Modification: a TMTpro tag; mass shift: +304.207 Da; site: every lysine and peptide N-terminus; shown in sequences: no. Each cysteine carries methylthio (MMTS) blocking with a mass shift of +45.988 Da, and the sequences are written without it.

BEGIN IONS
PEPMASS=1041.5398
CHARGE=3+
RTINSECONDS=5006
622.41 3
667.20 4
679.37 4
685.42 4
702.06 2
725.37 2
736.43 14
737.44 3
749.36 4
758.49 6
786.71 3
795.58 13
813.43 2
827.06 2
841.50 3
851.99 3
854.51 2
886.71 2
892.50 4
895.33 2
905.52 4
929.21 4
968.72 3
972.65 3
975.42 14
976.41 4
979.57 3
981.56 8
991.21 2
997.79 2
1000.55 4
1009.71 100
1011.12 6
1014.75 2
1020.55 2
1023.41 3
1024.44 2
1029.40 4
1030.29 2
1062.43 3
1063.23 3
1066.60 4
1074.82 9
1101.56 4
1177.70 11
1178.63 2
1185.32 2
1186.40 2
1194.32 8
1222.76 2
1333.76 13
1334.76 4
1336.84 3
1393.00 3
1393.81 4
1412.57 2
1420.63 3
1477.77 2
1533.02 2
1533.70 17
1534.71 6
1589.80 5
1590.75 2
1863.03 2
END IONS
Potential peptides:
- ESGFSYPNFSLPAANGLSSGVGGGGGK, 0.90
Mods: only the fixed ones | Theoretical neutral mass: 3121.5966 Da | Share of listed intensity explained: 35% | Bonds covered: 11 of 26 | From protein: Nuclear pore complex protein Nup153 (NUP153, P49790) | Location: 422-448 | Organism: Homo sapiens | Measured neutral mass: 3121.598 Da
Annotation: 622.41: y4, 679.37: y5, 725.37: b4, 736.43: y6, 737.44: y6 isotope, 795.58: y16++, 892.50: y8, 972.65: b16++, 975.42: b6, 976.41: b6 isotope, 979.57: y9, 1066.60: y10, 1074.82: y21++, 1222.76: b22++, 1333.76: b9 or y13-NH3, 1420.63: b10, 1533.70: b11, 1534.71: b11 isotope, 1589.80: y16, 1590.75: y16 isotope

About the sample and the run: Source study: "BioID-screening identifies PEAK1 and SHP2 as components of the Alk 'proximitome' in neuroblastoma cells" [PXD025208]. Derived from Homo sapiens. Experimental condition: strain: neuroblastoma cell line expressing inducible ALK-BirA*; material: cells; extract: streptavidin pull-down of biotinylated proteins. For digestion, trypsin was used. Recorded with CID fragmentation (instrument: Orbitrap Fusion Lumos). Fragments were measured at unit resolution, so match them within 0.5 m/z.